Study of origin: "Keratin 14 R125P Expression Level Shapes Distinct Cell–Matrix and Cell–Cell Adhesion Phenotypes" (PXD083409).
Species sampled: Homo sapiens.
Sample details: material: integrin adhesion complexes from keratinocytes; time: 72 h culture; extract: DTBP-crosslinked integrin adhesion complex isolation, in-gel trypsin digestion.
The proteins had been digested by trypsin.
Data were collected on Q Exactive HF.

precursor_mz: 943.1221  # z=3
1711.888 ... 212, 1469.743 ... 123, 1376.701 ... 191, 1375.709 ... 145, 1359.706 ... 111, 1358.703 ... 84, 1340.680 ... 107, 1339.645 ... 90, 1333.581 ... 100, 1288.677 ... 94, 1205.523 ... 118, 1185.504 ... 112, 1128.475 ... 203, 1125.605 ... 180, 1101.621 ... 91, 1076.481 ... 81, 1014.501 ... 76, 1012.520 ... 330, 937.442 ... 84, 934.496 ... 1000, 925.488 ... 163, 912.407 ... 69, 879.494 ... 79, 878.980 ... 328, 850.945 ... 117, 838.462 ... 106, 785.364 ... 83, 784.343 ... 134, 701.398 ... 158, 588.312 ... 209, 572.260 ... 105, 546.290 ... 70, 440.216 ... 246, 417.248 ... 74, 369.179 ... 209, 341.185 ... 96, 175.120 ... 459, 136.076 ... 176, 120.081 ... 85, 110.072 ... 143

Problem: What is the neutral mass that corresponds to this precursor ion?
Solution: First m/z − 1.00728, then × 3: 2826.344 Da.

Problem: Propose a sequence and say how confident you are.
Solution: NWRDPDQTDGPGLSYLSSHIANVER
Reliability: 99%

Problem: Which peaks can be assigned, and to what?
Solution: 175.12 [y1], 588.31 [y5], 701.40 [y6], 838.46 [y7], 925.49 [y8], 1012.52 [y9], 1125.61 [y10], 1288.68 [y11], 1375.71 [y12], 572.26 [b4], 784.34 [b6], 912.41 [b7], 1128.48 [b9], 1185.50 [b10], 937.44 [prec-NH3^3], 110.07 [imm. H], 136.08 [imm. Y], 1376.70 [y12 iso1]

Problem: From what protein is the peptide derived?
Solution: Gelsolin (GSN, Q3SX14, Bos taurus), residues 344 to 368.